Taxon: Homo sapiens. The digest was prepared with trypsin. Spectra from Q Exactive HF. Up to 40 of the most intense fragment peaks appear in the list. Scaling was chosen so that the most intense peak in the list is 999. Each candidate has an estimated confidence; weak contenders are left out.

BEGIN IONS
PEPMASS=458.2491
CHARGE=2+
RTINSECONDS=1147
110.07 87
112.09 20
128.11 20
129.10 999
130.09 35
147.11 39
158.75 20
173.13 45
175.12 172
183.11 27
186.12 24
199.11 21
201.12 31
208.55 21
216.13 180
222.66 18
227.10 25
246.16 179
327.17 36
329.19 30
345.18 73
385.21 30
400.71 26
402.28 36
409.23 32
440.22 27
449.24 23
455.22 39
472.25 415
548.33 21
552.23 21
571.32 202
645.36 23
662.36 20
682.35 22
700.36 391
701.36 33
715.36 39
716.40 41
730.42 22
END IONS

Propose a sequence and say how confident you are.
  SKEVPEAR | confident, 99%

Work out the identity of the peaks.
472.25 y4, 700.36 y6, 571.32 y5, 216.13 b2, 246.16 y2, 175.12 y1, 345.18 b3, 455.22 y4-NH3, 327.17 b3-H2O, 227.10 internal-PE, 449.24 prec-H2O++, 682.35 y6-H2O, 199.11 b2-NH3, 112.09 immonium R-NH3

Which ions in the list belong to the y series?
y1, y2, y4, y5 and y6.

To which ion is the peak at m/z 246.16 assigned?
mz=246.16; ion=y2; description=the last 2 residues (AR), charge 1+